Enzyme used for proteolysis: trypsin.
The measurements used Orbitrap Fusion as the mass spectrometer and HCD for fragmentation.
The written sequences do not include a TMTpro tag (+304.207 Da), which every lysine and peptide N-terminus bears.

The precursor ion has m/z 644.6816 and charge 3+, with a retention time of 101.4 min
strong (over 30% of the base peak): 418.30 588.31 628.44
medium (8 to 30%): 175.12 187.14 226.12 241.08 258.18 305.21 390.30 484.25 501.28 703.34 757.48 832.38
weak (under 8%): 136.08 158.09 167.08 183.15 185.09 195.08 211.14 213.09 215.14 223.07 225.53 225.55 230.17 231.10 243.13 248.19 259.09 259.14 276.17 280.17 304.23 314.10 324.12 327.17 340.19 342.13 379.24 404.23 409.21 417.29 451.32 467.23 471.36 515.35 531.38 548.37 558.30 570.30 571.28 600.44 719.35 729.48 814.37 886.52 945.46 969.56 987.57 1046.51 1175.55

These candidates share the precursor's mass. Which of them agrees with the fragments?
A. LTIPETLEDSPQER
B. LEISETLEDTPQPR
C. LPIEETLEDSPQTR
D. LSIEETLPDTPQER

Candidate C: LPIEETLEDSPQTR.

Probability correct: 0.99
Fragment matches: 418.30 [b1], 588.31 [y5], 628.44 [b3], 832.38 [y7], 757.48 [b4], 703.34 [y6], 501.28 [y4], 390.30 [a1], 175.12 [y1], 305.21 [cleaved tag], 226.12 [internal PQ], 187.14 [internal TL-CO], 484.25 [y4-NH3], 241.08 [internal EE-H2O], 600.44 [a3], 213.09 [internal ET-H2O], 969.56 [b6-H2O], 515.35 [b2], 259.09 [internal EE], 945.46 [y8], 886.52 [b5], 814.37 [y7-H2O], 215.14 [internal TL], 340.19 [internal PIE], 183.15 [internal PI-CO], 185.09 [internal SP], 276.17 [y2], 1046.51 [y9], 243.13 [internal IE], 167.08 [internal SP-H2O], 327.17 [internal PQT], 158.09 [y1-NH3], 231.10 [internal ET], 571.28 [y5-NH3], 211.14 [internal PI], 570.30 [y5-H2O], 404.23 [y3], 729.48 [a4], 987.57 [b6], 1175.55 [y10], 259.14 [y2-NH3]